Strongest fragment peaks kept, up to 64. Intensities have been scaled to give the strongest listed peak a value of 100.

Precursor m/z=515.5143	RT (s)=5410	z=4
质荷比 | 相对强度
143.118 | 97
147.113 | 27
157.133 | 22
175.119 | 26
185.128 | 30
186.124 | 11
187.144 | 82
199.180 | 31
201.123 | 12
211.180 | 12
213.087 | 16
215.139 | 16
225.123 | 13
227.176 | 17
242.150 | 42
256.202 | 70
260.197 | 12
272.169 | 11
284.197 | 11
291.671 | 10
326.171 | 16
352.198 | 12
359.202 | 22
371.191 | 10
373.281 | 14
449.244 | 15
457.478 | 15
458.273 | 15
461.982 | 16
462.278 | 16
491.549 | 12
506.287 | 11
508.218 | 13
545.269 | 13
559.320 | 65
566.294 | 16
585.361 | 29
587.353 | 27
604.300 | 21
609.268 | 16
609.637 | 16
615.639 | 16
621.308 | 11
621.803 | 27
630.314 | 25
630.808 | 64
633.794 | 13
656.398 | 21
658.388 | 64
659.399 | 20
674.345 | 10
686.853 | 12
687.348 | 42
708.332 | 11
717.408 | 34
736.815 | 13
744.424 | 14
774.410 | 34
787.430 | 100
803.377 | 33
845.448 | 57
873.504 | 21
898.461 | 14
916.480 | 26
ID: TIHTFHTEGAGGGHAPDIIK
Estimated confidence: 0.90
Next best: none in contention
Chemical formula: C91H139N27O28
Precursor error: -0.1 ppm
Cleavages seen: 8 of 19
Measured neutral mass: 2058.028 Da
Order not fixed by the main ion series: T1-I2, T4-G13, P16-D17
Fragment ions:
y1 147.113
y3++ 187.144
b2 215.139
y2 260.197
b3 352.198
y3 373.281
y18++++ 461.982
y5 585.361
y18+++ 615.639
b13++ 633.794
y6 656.398

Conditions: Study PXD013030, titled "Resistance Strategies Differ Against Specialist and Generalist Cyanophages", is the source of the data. Proteins were cut into peptides with trypsin. Fragmentation by HCD; spectra measured on Q Exactive.